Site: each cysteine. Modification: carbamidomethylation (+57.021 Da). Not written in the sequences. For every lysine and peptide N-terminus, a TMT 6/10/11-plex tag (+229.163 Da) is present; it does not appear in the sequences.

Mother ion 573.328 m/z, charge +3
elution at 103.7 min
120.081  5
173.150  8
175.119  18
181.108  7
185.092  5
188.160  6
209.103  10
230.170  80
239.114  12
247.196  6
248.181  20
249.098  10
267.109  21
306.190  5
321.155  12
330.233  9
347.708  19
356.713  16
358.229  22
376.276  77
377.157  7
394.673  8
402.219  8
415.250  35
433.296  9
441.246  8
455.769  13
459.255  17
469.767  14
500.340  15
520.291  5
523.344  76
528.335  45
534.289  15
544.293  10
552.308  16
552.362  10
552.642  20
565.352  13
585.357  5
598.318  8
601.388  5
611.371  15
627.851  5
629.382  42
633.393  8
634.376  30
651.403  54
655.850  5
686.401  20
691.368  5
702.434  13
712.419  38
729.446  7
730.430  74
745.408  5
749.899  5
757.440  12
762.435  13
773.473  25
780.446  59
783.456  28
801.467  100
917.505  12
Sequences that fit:
1) QGLTTAHEQFK: confident, 99%
Modified residues: only the fixed ones | Molecular formula: C71[13C]8H126N18[15N]2O22 | Calculated mass: 1716.9565 Da | Share of listed intensity explained: 76% | Bond coverage: 10 of 10 | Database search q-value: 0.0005 | Observed mass: 1716.962 Da | Termini: one end was not made by the enzyme | Stretches of unproven order: none
Peak identities:
120.081  5 <immonium F>
173.150  8 <none>
175.119  18 <none>
181.108  7 <int AH-CO>
185.092  5 <none>
188.160  6 <none>
209.103  10 <int AH>
230.170  80 <intact tag>
239.114  12 <int HE-CO>
247.196  6 <none>
248.181  20 <none>
249.098  10 <int HE-H2O>
267.109  21 <int HE>
306.190  5 <none>
321.155  12 <none>
330.233  9 <a1>
347.708  19 <none>
356.713  16 <none>
358.229  22 <b1>
376.276  77 <y1>
377.157  7 <none>
394.673  8 <none>
402.219  8 <none>
415.250  35 <b2>
433.296  9 <none>
441.246  8 <none>
455.769  13 <none>
459.255  17 <y5++>
469.767  14 <b7++>
500.340  15 <a3>
520.291  5 <none>
523.344  76 <y2>
528.335  45 <b3>
534.289  15 <b8++>
544.293  10 <none>
552.308  16 <none>
552.362  10 <none>
552.642  20 <none>
565.352  13 <none>
585.357  5 <none>
598.318  8 <b9++>
601.388  5 <a4>
611.371  15 <b4-H2O>
627.851  5 <none>
629.382  42 <b4>
633.393  8 <y3-H2O>
634.376  30 <y3-NH3>
651.403  54 <y3>
655.850  5 <none>
686.401  20 <none>
691.368  5 <none>
702.434  13 <a5>
712.419  38 <b5-H2O>
729.446  7 <none>
730.430  74 <b5>
745.408  5 <none>
749.899  5 <none>
757.440  12 <none>
762.435  13 <y4-H2O>
773.473  25 <a6>
780.446  59 <y4>
783.456  28 <b6-H2O>
801.467  100 <b6>
917.505  12 <y5>

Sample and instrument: Sample from Homo sapiens. Sample conditions: material: lung tissue; clinical group: never-smoker lung adenocarcinoma without EGFR or ALK alteration; extract: tryptic peptides, high-pH reversed-phase fraction, global proteome; fraction: 20. Proteolysis: trypsin. The fragmentation method was HCD, and the measurements were made on Q Exactive.